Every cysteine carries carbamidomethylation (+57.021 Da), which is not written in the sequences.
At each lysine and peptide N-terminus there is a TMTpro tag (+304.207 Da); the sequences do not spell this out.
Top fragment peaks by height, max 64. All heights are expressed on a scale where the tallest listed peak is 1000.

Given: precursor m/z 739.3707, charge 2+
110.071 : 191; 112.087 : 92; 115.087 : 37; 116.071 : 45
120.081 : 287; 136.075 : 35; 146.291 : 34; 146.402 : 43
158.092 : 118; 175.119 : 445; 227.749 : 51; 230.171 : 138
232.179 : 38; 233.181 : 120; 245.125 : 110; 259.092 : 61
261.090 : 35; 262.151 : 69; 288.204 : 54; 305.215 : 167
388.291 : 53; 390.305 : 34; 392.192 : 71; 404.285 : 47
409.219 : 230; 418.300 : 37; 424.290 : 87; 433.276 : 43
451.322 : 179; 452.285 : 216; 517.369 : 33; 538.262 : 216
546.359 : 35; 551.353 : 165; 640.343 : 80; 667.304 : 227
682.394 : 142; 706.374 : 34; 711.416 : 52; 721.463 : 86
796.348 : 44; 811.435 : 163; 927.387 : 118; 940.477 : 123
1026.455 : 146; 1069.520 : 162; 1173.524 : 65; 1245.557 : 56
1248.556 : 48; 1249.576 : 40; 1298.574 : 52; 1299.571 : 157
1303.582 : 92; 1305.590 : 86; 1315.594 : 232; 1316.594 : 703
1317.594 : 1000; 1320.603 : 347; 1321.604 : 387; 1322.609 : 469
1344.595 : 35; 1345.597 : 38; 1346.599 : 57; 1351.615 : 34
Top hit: FVMQ(deam)EEFSR
Confidence in the match: near certain, 99%
Modifications: deamidation on Q4 | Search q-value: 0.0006 | From protein: Protein disulfide-isomerase A3 (PDIA3, P30101) | Protein positions: 336-344 | Precursor neutral mass: 1476.727 Da
Fragment annotation:
110.071 : 191 n/a; 112.087 : 92 immonium R-NH3; 115.087 : 37 n/a; 116.071 : 45 n/a
120.081 : 287 immonium F; 136.075 : 35 n/a; 146.291 : 34 n/a; 146.402 : 43 n/a
158.092 : 118 y1-NH3+; 175.119 : 445 y1+; 227.749 : 51 n/a; 230.171 : 138 n/a
232.179 : 38 n/a; 233.181 : 120 n/a; 245.125 : 110 y2-NH3+; 259.092 : 61 n/a
261.090 : 35 n/a; 262.151 : 69 y2+; 288.204 : 54 n/a; 305.215 : 167 tag ion
388.291 : 53 n/a; 390.305 : 34 n/a; 392.192 : 71 y3-NH3+; 404.285 : 47 n/a
409.219 : 230 y3+; 418.300 : 37 n/a; 424.290 : 87 a1+; 433.276 : 43 n/a
451.322 : 179 n/a; 452.285 : 216 b1+; 517.369 : 33 n/a; 538.262 : 216 y4+
546.359 : 35 n/a; 551.353 : 165 b2+; 640.343 : 80 n/a; 667.304 : 227 y5+
682.394 : 142 b3+; 706.374 : 34 n/a; 711.416 : 52 n/a; 721.463 : 86 n/a
796.348 : 44 y6+; 811.435 : 163 b4+; 927.387 : 118 y7+; 940.477 : 123 b5+
1026.455 : 146 y8+; 1069.520 : 162 b6+; 1173.524 : 65 n/a; 1245.557 : 56 n/a
1248.556 : 48 n/a; 1249.576 : 40 n/a; 1298.574 : 52 n/a; 1299.571 : 157 n/a
1303.582 : 92 n/a; 1305.590 : 86 n/a; 1315.594 : 232 n/a; 1316.594 : 703 n/a
1317.594 : 1000 n/a; 1320.603 : 347 n/a; 1321.604 : 387 n/a; 1322.609 : 469 n/a
1344.595 : 35 n/a; 1345.597 : 38 n/a; 1346.599 : 57 n/a; 1351.615 : 34 n/a

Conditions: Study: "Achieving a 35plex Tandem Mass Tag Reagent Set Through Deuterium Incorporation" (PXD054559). The sample was prepared from Homo sapiens. Sample conditions: material: cells. Protein cleavage by trypsin. The peptide ions were fragmented by HCD.